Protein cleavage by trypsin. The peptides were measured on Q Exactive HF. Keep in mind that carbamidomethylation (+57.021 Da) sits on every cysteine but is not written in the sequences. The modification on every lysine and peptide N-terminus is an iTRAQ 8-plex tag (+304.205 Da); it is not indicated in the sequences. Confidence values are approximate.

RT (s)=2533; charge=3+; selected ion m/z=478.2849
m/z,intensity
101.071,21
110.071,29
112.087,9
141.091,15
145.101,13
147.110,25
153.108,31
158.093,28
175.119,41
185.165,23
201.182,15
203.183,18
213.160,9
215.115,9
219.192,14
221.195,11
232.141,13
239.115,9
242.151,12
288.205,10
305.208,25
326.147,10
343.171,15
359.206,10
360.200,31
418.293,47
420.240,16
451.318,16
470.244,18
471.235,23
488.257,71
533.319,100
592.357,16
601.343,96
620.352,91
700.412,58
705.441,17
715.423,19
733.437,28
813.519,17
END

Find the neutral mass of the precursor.
From (m/z − 1.00728) × 3 we get 1431.833 Da.

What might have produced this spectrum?
  LDSIVIQQGR, probability 0.99

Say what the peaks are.
175.119 [y1] | 232.141 [y2] | 360.200 [y3] | 488.257 [y4] | 601.343 [y5] | 700.412 [y6] | 418.293 [b1] | 533.319 [b2] | 620.352 [b3] | 733.437 [b4] | 158.093 [y1-17] | 215.115 [y2-17] | 343.171 [y3-17] | 470.244 [y4-18] | 471.235 [y4-17] | 715.423 [b4-18] | 592.357 [a3] | 705.441 [a4] | 185.165 [internal IV-28] | 213.160 [internal IV] | 242.151 [internal IQ] | 101.071 [immonium Q] | 112.087 [immonium R-17]

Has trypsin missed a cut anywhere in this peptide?
No missed sites.